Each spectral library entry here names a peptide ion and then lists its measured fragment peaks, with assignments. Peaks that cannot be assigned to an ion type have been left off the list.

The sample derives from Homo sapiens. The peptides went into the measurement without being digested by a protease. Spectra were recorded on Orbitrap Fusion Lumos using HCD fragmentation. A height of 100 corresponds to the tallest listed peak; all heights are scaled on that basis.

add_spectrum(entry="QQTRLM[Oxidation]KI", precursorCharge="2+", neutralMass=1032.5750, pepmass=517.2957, peaks=[(132.102,3,"y1"),(239.114,4,"b2-H2O"),(240.098,7,"b2-NH3"),(243.170,3,"y2-NH3"),(257.124,5,"b2"),(260.197,13,"y2"),(261.127,1,"int. LM[Oxidation]"),(276.137,3,"int. M[Oxidation]K"),(341.145,1,"b3-NH3"),(343.235,1,"y3-CH4SO"),(378.695,2,"b6-H2O(2+)"),(407.232,3,"y3"),(442.742,23,"b7-H2O(2+)"),(451.747,11,"b7(2+)"),(453.264,2,"y7(2+)"),(485.296,24,"precursor-CH4SO(2+)"),(486.278,2,"a4"),(496.265,1,"b4-H2O"),(497.246,11,"b4-NH3"),(508.290,90,"precursor-H2O(2+)"),(508.785,100,"precursor-NH3(2+)"),(514.275,2,"b4"),(545.323,2,"int. RLM[Oxidation]K"),(599.364,2,"a5"),(610.331,13,"b5-NH3"),(627.357,3,"b5"),(676.413,3,"y5"),(710.391,3,"b6-CH4SO"),(713.467,8,"y6-CH4SO"),(756.385,1,"b6-H2O"),(757.366,26,"b6-NH3"),(774.389,9,"b6"),(777.465,19,"y6"),(838.492,2,"b7-CH4SO"),(841.523,2,"y7-CH4SO"),(885.461,5,"b7-NH3"),(902.489,2,"b7"),(905.526,7,"y7")])
Reliability: 99%

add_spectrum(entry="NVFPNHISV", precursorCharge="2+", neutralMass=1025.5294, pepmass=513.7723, peaks=[(110.071,5,"imm. H"),(118.086,3,"y1"),(120.081,19,"imm. F"),(186.124,100,"a2"),(187.108,4,"y2-H2O"),(201.123,5,"int. IS"),(205.118,5,"y2"),(214.119,35,"b2"),(251.150,6,"int. HI"),(252.109,3,"int. NH"),(333.682,5,"y6(2+)"),(349.161,15,"int. PNH"),(361.187,11,"b3"),(365.193,3,"int. NHI"),(407.216,6,"y7(2+)"),(455.262,9,"y4"),(462.246,19,"int. PNHI"),(496.229,12,"int. FPNH"),(549.279,7,"int. PNHIS"),(569.305,6,"y5"),(648.348,3,"y6-H2O"),(666.357,35,"y6"),(795.417,4,"y7-H2O"),(796.406,3,"y7-NH3"),(813.426,52,"y7")])
Reliability: 99%

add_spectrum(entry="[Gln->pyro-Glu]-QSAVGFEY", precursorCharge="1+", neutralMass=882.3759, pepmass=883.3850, peaks=[(120.081,21,"imm. F"),(129.102,9,"int. VG-CO"),(136.076,8,"imm. Y"),(143.118,3,"int. AV-CO"),(157.097,3,"int. VG"),(171.113,4,"int. AV"),(177.102,36,"int. GF-CO"),(182.081,6,"y1"),(205.097,30,"int. GF"),(228.134,5,"int. AVG"),(249.123,12,"int. FE-CO"),(270.108,6,"b3"),(277.118,24,"int. FE"),(293.113,32,"y2-H2O"),(304.166,6,"int. VGF"),(311.124,8,"y2"),(334.140,12,"int. GFE"),(341.182,69,"a4"),(369.177,85,"b4"),(398.204,10,"a5"),(408.188,9,"b5-H2O"),(426.198,100,"b5"),(433.207,5,"int. VGFE"),(497.205,5,"y4-H2O"),(545.272,9,"a6"),(573.270,6,"b6")])
Reliability: 98%

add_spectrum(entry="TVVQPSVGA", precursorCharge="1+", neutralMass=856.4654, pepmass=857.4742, peaks=[(129.102,4,"int. VG-CO"),(147.076,3,"y2"),(157.097,5,"int. VG"),(159.113,4,"int. SV-CO"),(167.082,5,"int. PS-H2O"),(173.128,19,"a2"),(185.092,10,"int. PS"),(187.108,5,"int. SV"),(201.123,36,"b2"),(226.118,3,"int. QP"),(228.134,25,"y3-H2O"),(244.129,2,"int. SVG"),(246.145,14,"y3"),(266.150,21,"int. PSV-H2O"),(284.160,18,"int. PSV"),(295.140,2,"int. QPS-H2O"),(300.192,16,"b3"),(313.150,2,"int. QPS"),(315.166,1,"y4-H2O"),(327.202,2,"int. VVQ"),(333.177,6,"y4"),(341.182,9,"int. PSVG"),(400.256,2,"a4"),(410.240,3,"b4-H2O"),(412.219,6,"y5-H2O"),(428.250,10,"b4"),(430.229,100,"y5"),(525.302,1,"b5"),(540.278,16,"y6-H2O"),(558.289,5,"y6"),(594.326,4,"b6-H2O"),(612.336,3,"b6"),(693.393,5,"b7-H2O"),(711.404,3,"b7")])
Reliability: 99%

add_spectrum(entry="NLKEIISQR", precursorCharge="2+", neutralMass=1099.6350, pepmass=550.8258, peaks=[(175.119,8,"y1"),(183.113,5,"int. IS-H2O"),(200.139,47,"a2"),(201.124,6,"int. IS"),(211.108,1,"b2-NH3"),(216.098,1,"int. SQ"),(228.134,11,"b2"),(240.134,4,"int. KE-H2O"),(242.187,4,"int. LK"),(243.134,1,"int. EI"),(258.144,1,"int. KE"),(303.178,2,"y2"),(339.203,5,"b3-NH3"),(353.218,2,"int. LKE-H2O"),(356.229,3,"b3"),(371.229,3,"int. LKE"),(373.183,3,"y3-NH3"),(390.210,13,"y3"),(428.747,7,"y7-NH3(2+)"),(437.261,45,"y7(2+)"),(467.260,1,"b4-H2O"),(468.246,4,"b4-NH3"),(484.312,2,"int. LKEI"),(485.272,13,"b4"),(493.803,9,"y8(2+)"),(503.294,24,"y4"),(541.821,3,"precursor-H2O(2+)"),(542.313,29,"precursor-NH3(2+)"),(570.362,1,"a5"),(598.357,5,"b5"),(616.378,45,"y5"),(711.438,1,"b6"),(727.409,5,"y6-H2O"),(745.421,100,"y6"),(856.493,3,"y7-NH3"),(873.516,64,"y7"),(986.596,2,"y8")])
Reliability: 99%